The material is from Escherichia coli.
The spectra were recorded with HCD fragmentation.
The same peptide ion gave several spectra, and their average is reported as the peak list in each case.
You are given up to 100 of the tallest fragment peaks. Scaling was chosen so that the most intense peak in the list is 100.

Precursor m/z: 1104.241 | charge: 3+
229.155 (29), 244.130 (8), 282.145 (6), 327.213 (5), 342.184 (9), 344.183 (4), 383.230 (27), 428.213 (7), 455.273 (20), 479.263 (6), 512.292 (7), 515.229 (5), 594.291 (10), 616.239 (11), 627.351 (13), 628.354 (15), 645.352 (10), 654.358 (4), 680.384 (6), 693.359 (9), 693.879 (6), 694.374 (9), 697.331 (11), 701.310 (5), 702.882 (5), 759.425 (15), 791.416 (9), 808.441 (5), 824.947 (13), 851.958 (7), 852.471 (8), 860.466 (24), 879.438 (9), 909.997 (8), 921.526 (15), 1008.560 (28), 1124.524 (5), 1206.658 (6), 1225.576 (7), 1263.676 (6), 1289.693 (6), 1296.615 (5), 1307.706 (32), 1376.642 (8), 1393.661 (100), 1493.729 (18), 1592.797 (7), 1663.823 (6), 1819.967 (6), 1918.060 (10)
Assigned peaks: 479.263 is y4 | 594.291 is y5 +D | 693.359 is y6 +V | 879.438 is y7 +W | 1124.524 is y9 +NM | 1225.576 is y10 +T | 1296.615 is y11 +A | 1393.661 is y12 +P | 697.331 is y12²⁺ | 327.213 is b3 +RAV | 455.273 is b4 +Q | 680.384 is b7 +PGA | 808.441 is b8 +Q | 921.526 is b9 +I | 1008.560 is b10 +S | 1206.658 is b12 +PT | 1307.706 is b13 +T | 654.358 is b13²⁺ | 702.882 is b14²⁺ +P | 759.425 is b15²⁺ +L | 824.947 is b16²⁺ +M | 860.466 is b17²⁺ +A | 909.997 is b18²⁺ +V | 1918.060 is b19 +V | 1376.642 is y12-NH3 | 791.416 is b8-NH3 | 1289.693 is b13-H2O | 645.352 is b13-H2O²⁺ | 693.879 is b14-H2O²⁺ | 694.374 is b14-NH3²⁺ | 851.958 is b17-NH3²⁺ | 342.184 is int PLM | 512.292 is int PLMAV | 515.229 is int PATNM | 701.310 is int PATNMW | 852.471 is b17-NH3²⁺ iso1
Peptide matches:
#1 RAVQPGAQISPTTPLMAVVPATNMWVDANFK (prob. 99%)
Modified residues: none
Explained intensity: 73%
Bond coverage: 21 of 30
From protein: Multidrug export protein EmrA (emrA, P27303)
Position in protein: 229-259
Species: Escherichia coli
Order not shown by the fragments: R1-V3, P5-A7, P11-T12, N23-M24, A28-K31